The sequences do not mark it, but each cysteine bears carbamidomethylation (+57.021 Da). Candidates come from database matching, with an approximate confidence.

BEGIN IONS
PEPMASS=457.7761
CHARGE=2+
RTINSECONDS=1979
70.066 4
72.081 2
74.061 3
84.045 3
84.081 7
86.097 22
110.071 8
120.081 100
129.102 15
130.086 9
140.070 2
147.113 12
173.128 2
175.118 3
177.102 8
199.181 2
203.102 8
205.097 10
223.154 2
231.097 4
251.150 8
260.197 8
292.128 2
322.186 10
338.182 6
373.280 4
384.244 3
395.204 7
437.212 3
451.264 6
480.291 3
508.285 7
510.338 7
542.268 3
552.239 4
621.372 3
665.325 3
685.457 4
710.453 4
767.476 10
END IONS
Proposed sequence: FGSIHILK - 0.99
Mods: none
Molecular formula: C44H71N11O10
Mass error: -1.0 ppm
Bonds covered: 7 of 7
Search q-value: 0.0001
Taxon: Aspergillus brasiliensis
Stretches of unproven order: none
Assignments: 147.113 [y1] | 260.197 [y2] | 373.280 [y3] | 510.338 [y4] | 710.453 [y6] | 767.476 [y7] | 384.244 [y7^2] | 205.097 [b2] | 292.128 [b3] | 542.268 [b5] | 129.102 [y1-H2O] | 130.086 [y1-NH3] | 177.102 [a2] | 223.154 [internal-IH-CO] | 251.150 [internal-IH] | 338.182 [internal-SIH] | 395.204 [internal-GSIH] | 451.264 [internal-SIHI] | 84.081 [imm(K-NH3)] | 86.097 [imm(L/I)] | 110.071 [imm(H)] | 120.081 [imm(F)]

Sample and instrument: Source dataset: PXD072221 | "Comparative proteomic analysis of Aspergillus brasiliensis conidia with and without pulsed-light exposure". In terms of species, the sample is from Aspergillus brasiliensis CBS 101740. Sample details: strain: CBS 101740; material: conidia; treatment: pulsed light; dose: 1.24 J/cm2. The protease here was trypsin. Measurements were performed with Q Exactive HF as the instrument.